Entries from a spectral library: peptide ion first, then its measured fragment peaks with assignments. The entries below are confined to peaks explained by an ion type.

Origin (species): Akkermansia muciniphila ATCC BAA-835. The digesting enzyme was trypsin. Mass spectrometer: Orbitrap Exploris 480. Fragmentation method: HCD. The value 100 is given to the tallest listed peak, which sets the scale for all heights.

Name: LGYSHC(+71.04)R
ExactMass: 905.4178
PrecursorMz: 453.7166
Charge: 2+
#m/z 相対強度 帰属
793.341 100 y6
573.255 93 y4
136.076 85 immonium Y
397.174 71 y6^2
486.223 38 y3
736.319 38 y5
368.663 33 y5^2
175.119 31 y1
287.130 29 y4^2
349.165 23 y2
110.071 17 immonium H
171.113 15 b2
388.168 11 y6-H2O^2
143.118 10 a2
Reliability: 90%

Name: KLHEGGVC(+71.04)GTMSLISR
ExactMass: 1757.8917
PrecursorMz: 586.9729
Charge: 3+
#m/z 相対強度 帰属
575.352 100 y5
706.392 57 y6
864.461 53 y8
721.400 40 b7
488.319 25 y4
375.235 25 y3
807.438 23 y7
527.266 17 b10^2
1038.508 16 y9
104.053 16 immonium M
518.255 15 b10-H2O^2
262.151 13 y2
1053.515 12 b10
846.449 12 y8-H2O
693.406 12 a7
622.330 11 b6
110.071 11 immonium H
952.469 10 b9
448.225 10 b8^2
Reliability: 90%